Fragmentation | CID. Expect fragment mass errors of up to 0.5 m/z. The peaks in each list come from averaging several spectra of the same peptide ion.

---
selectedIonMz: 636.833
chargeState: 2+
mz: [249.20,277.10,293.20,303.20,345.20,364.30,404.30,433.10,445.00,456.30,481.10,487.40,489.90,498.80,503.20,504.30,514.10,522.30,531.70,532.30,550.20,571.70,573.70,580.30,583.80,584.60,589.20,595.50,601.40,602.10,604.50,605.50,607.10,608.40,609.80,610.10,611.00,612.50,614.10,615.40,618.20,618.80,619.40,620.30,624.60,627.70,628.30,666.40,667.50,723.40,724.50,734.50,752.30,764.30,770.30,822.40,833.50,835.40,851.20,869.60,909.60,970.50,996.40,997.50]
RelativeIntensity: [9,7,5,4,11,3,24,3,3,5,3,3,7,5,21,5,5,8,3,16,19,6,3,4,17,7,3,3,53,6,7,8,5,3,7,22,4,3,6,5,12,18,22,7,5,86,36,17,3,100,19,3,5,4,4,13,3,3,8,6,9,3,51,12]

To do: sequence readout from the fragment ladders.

Precursor: m/z 636.833; charge: 2+; neutral mass: 1271.651 Da.

y fragments, read from the C-terminus, starting with one water and one proton (19.018):
y2 303.20: +284.18 = tentatively F + H, or H + M(+15.99), or K/Q + R, order unknown
y3 404.30: +101.10 = T
y4 503.20: +98.90 = V
y5 666.40: +163.20 = Y
y6 723.40: +57.00 = G
y7 822.40: +99.00 = V
y8 909.60: +87.20 = S
y9 996.40: +86.80 = S
From the final y ion to the whole peptide (MH+): 276.26 = tentatively E + F, or E + M(+15.99), or L/I + Y, order unknown

b series, read from the N-terminus, beginning at a proton (1.007):
b2 277.10: +276.09 = tentatively E + F, or E + M(+15.99), or L/I + Y, order unknown
b3 364.30: +87.20 = S
b? 550.20: +185.90 = tentatively W, or A + D, or E + G, or S + V, order unknown
b? 770.30: +220.10 = tentatively G + Y, order unknown
b? 869.60: +99.30 = V
b? 970.50: +100.90 = T
Final b -> MH+ less water: 284.15 = tentatively F + H, or H + M(+15.99), or K/Q + R, order unknown

The steps fix (276.09 Da)SSVGYVT(284.18 Da), where a mass stands for residues that they leave open.

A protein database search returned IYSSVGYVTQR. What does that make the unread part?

The gap of 276.09 is IY, calculated 276.147.
The gap of 284.18 is QR, calculated 284.160.
Whole peptide: calculated 1271.651 Da, measured 1271.651.

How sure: 0.99
Identified fragments: y6 723.40, precursor-H2O++ 627.70, y9 996.40, y3 404.30, y4 503.20, y6 13C 724.50, b5 550.20, y5 666.40, b5-H2O 532.30, y7 822.40, y9 13C 997.50, a2 249.20, y8 909.60, b2 277.10, b8 869.60, y4 13C 504.30, b7-H2O 752.30, y2 303.20, b7 770.30, b6-H2O 589.20, b3 364.30, b9 970.50, b4-H2O 433.10, y5 13C 667.50